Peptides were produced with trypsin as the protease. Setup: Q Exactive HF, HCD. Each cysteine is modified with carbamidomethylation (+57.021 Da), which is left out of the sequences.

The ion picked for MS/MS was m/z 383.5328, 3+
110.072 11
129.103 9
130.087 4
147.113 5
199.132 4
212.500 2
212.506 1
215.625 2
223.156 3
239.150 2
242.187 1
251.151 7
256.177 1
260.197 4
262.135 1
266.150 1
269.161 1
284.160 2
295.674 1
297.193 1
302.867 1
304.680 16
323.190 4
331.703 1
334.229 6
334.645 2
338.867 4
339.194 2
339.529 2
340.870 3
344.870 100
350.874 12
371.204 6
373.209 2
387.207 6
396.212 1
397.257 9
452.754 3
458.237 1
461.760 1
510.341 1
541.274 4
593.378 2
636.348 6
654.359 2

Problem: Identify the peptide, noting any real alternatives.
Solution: VRDST[+79.9663]LHLK
Posterior probability: 98%

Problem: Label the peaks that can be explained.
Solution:
147.113  y1
260.197  y2
397.257  y3
199.132  y3++
510.341  y4
256.177  b2
371.204  b3
458.237  b4
129.103  y1-H2O
130.087  y1-NH3
242.187  y2-H2O
593.378  y5-H3PO4
297.193  y5-H3PO4++
239.150  b2-NH3
541.274  b5-H3PO4
654.359  b6-H3PO4
396.212  b7-H3PO4++
452.754  b8-H3PO4++
350.874  precursor-H3PO4+++
110.072  imm H

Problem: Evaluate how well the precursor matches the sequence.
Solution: +1.3 ppm, based on a calculated m/z of 383.5323.

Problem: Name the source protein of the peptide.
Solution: Inositol 1,4,5-trisphosphate-gated calcium channel ITPR2 (ITPR2, Q14571), residues 1852 to 1860.